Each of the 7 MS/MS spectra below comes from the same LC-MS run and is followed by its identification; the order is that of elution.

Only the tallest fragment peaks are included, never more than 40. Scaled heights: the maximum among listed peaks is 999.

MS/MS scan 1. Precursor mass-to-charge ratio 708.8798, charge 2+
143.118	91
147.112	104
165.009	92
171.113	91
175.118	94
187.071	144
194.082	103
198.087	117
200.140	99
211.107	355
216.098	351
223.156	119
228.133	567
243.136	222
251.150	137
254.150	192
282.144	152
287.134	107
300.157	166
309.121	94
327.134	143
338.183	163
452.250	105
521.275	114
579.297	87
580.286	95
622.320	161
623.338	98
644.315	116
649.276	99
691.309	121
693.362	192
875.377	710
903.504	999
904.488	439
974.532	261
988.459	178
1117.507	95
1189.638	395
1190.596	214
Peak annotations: y1 at 147.112; y4 at 521.275; y5 at 622.320; y6 at 693.362; y8 at 903.504; y8++ at 452.250; y9 at 974.532; y11 at 1189.638; b2 at 228.133; y6-H2O++ at 338.183; b2-NH3 at 211.107; a2 at 200.140; QS-H2O internal at 198.087; QS internal at 216.098; SQA internal at 287.134
Candidates, best first:
- VQSQAPLATC[+57.0215]LTK	0.99

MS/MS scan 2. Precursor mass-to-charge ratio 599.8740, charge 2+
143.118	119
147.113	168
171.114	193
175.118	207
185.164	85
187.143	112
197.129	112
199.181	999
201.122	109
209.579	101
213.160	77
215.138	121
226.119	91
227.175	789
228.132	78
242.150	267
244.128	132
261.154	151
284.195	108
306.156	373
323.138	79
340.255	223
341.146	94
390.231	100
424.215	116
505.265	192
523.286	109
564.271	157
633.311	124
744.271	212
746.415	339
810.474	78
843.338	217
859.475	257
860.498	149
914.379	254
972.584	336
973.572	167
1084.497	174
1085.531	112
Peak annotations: y1 at 147.113; y3 at 390.231; y4 at 505.265; y5 at 633.311; y6 at 746.415; y7 at 859.475; y8 at 972.584; b2 at 227.175; b3 at 340.255; y2-H2O at 244.128; a2 at 199.181; LQ internal at 242.150
Candidates, best first:
- LLLLLQDKDK	0.99

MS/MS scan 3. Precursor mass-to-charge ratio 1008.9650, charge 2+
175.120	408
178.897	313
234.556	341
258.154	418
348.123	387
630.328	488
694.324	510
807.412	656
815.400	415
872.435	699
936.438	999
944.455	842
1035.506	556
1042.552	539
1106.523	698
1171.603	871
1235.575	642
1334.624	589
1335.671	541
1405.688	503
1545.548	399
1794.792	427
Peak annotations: y1 at 175.120; y6 at 694.324; y7 at 807.412; y8 at 936.438; y9 at 1035.506; y11 at 1235.575; y2-CH4SO at 258.154; y10-CH4SO at 1042.552; y11-CH4SO at 1171.603; y13-CH4SO at 1405.688; EM[+15.9949]A internal at 348.123
Candidates, best first:
- IASEM[+15.9949]AYEAVELTAAEM[+15.9949]R	0.90

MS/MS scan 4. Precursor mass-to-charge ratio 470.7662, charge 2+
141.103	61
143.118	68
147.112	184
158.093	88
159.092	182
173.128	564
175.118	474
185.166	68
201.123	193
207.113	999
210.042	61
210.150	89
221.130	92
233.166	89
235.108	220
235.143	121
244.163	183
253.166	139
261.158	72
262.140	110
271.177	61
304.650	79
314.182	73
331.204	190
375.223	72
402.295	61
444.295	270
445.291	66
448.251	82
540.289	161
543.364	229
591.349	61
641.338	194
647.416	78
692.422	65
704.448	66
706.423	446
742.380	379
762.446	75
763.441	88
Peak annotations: y1 at 175.118; y3 at 331.204; y4 at 444.295; y5 at 543.364; y6 at 706.423; b2 at 235.108; y1-NH3 at 158.093; y3-NH3 at 314.182; a2 at 207.113
Candidates, best first:
- SFYVLGVR	0.99

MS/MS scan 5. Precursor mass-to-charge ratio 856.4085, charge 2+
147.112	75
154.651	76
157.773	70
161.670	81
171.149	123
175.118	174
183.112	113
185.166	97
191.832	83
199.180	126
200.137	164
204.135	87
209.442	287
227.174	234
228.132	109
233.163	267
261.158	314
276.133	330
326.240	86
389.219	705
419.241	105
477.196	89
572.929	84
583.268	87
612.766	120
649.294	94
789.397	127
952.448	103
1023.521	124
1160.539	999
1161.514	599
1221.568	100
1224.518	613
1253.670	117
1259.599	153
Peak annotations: y1 at 175.118; y3 at 419.241; y10 at 1224.518; y10++ at 612.766; b2 at 261.158; b3 at 389.219; b10-NH3 at 1161.514; a2 at 233.163; QV-CO internal at 200.137; QV internal at 228.132; FQ internal at 276.133
Candidates, best first:
- IFQVPSEM[+15.9949]TEDIMR	0.90

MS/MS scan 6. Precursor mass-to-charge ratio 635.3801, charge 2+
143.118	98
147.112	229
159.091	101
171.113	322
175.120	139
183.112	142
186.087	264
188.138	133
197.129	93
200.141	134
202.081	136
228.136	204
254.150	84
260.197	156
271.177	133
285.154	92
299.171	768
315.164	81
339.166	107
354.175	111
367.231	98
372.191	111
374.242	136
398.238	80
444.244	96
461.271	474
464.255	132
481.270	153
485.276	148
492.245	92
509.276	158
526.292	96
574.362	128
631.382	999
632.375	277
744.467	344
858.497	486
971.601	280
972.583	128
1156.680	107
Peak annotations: y1 at 147.112; y2 at 260.197; y3 at 374.242; y4 at 461.271; y5 at 574.362; y6 at 631.382; y7 at 744.467; y8 at 858.497; y9 at 971.601; y11 at 1156.680; b2 at 171.113; b3 at 299.171; b5 at 526.292; y4-NH3 at 444.244; b5-NH3 at 509.276; a2 at 143.118; a3 at 271.177; GQ internal at 186.087; LN-CO internal at 200.141; SN internal at 202.081; LN internal at 228.136; NIG internal at 285.154; ISN internal at 315.164; GISN internal at 372.191; LNIG internal at 398.238
Candidates, best first:
- LGQLNIGISNIK	0.99

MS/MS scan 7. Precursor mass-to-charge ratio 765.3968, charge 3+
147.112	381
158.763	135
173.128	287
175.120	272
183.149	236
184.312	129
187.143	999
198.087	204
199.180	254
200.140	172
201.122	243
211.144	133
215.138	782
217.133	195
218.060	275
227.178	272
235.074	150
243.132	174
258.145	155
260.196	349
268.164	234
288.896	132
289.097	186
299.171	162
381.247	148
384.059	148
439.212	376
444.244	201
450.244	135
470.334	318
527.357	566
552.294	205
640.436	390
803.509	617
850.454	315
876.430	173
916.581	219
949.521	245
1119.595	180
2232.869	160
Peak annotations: y1 at 147.112; y2 at 260.196; y3++ at 187.143; y4 at 470.334; y5 at 527.357; y6 at 640.436; y7 at 803.509; y8 at 916.581; b2 at 218.060; b3 at 289.097; TGV internal at 258.145; LGP internal at 268.164; LGPI internal at 381.247
Candidates, best first:
- GC[+57.0215]ASTGVIMSVNNSLYLGPILK	0.90

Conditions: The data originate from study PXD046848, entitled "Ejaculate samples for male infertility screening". The sample was prepared from Homo sapiens. Conditions of this sample: material: spermatozoa; clinical group: healthy normozoospermic fertile. Protein cleavage by trypsin. The mass spectrometer was Q Exactive HF.